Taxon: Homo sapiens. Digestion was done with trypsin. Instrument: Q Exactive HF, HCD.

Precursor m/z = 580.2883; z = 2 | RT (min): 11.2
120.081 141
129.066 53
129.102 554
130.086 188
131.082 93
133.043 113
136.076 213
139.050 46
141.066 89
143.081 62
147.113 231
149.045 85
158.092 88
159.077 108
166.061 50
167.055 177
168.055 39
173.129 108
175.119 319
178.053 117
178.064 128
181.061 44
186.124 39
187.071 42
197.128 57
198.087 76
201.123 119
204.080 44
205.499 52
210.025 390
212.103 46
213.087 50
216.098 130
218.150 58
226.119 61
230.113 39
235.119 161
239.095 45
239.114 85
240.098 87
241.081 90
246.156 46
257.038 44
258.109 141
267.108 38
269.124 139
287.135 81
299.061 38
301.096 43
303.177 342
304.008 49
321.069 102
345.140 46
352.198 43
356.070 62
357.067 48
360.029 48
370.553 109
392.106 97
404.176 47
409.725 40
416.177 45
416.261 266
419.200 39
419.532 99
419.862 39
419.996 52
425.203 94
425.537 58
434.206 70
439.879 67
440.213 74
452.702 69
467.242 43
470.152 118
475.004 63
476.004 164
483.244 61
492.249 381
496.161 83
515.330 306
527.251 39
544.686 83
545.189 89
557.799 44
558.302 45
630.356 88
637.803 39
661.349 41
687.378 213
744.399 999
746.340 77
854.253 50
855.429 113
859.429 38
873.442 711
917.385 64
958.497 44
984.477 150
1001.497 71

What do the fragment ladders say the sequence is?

Precursor m/z 580.2883, charge 2+, neutral mass 1158.562 Da.

Beginning at water plus a proton (19.018), read the y ions from the C-terminus:
y1 175.119: +156.101 = R
y2 246.156: +71.037 = A
y3 303.177: +57.021 = G
y4 416.261: +113.084 = L/I
y5 515.330: +99.069 = V
y6 630.356: +115.026 = D
y7 687.378: +57.022 = G
y8 744.399: +57.021 = G
y9 873.442: +129.043 = E
y10 1001.497: +128.055 = Q
MH+ - last y ion: 158.07 = maybe A + S, or G + T; order not shown

b ions, from the N-terminus, starting at a proton (1.007):
b2 159.077: +158.070 = maybe A + S, or G + T; order not shown
b3 287.135: +128.058 = Q
b4 416.177: +129.042 = E

What the steps support is [158.070]QEGGDVLGAR; they leave the rest open. L = Leu or Ile.

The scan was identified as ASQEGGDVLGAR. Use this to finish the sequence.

The gap of 158.070 is AS, calculated 158.069.
The peptide's calculated mass is 1158.563 Da.

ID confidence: 0.99
Labelled peaks: {"129.07": "internal-GA", "131.08": "a_2", "141.07": "b_2-H2O", "158.09": "y_1-NH3", "159.08": "b_2", "175.12": "y_1", "187.07": "internal-EG", "198.09": "internal-SQ-H2O", "216.10": "internal-SQ", "230.11": "internal-QE-CO", "240.10": "internal-QE-H2O", "246.16": "y_2", "258.11": "internal-QE", "269.12": "b_3-H2O", "287.14": "b_3", "303.18": "y_3", "345.14": "internal-SQE", "416.18": "b_4", "416.26": "y_4", "492.25": "y_10-H2O(2+)", "515.33": "y_5", "630.36": "y_6", "687.38": "y_7", "744.40": "y_8", "855.43": "y_9-H2O", "873.44": "y_9", "984.48": "y_10-NH3", "1001.50": "y_10"}